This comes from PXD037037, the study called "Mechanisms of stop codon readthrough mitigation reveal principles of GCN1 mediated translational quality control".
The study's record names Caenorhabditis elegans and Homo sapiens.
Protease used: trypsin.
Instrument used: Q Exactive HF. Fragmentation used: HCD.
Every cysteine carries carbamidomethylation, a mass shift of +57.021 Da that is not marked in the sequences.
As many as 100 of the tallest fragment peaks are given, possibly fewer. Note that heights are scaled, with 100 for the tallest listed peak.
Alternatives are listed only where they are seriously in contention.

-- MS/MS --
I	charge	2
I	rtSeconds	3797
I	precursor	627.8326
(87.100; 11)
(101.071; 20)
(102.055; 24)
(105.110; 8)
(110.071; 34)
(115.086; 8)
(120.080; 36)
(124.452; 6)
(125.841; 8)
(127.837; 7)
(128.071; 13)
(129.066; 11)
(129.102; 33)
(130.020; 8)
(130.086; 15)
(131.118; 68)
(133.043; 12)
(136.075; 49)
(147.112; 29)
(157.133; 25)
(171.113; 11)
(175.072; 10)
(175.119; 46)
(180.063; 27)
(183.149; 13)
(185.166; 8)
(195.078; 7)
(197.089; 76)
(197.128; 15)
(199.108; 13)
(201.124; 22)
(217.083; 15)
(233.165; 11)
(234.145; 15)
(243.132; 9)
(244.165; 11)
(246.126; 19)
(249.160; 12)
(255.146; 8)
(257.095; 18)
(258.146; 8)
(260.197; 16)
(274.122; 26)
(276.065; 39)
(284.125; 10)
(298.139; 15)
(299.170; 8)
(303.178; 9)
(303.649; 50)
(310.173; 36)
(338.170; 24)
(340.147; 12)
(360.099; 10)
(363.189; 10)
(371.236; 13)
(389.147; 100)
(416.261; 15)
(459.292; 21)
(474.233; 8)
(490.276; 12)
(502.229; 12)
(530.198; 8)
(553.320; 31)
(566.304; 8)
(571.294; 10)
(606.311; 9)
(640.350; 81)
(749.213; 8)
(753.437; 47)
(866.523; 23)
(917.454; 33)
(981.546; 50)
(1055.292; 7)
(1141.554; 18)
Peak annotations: 175.119: y1 +R; 303.178: y2 +Q; 416.261: y3 +L; 553.320: y4 +H; 640.350: y5 +S; 753.437: y6 +L; 866.523: y7 +L; 981.546: y8 +D; 571.294: y9^2 +C; 274.122: b2 +LC; 389.147: b3 +D; 502.229: b4 +L; 246.126: a2; 101.071: Imm-Q; 110.071: Imm-H; 133.043: Imm-C(cam)
Putative peptide: LCDLLSHLQR
Assignment confidence: high, 99%
Modifications: only the fixed ones
Molecular formula: C53H91N17O16S
Precursor error: -3.5 ppm
Matched intensity: 34%
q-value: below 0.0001
Protein match: Caspase recruitment domain-containing protein 19 (CARD19, Q96LW7)
Residues: 62-71
Taxon: Homo sapiens
Order taken from the database: none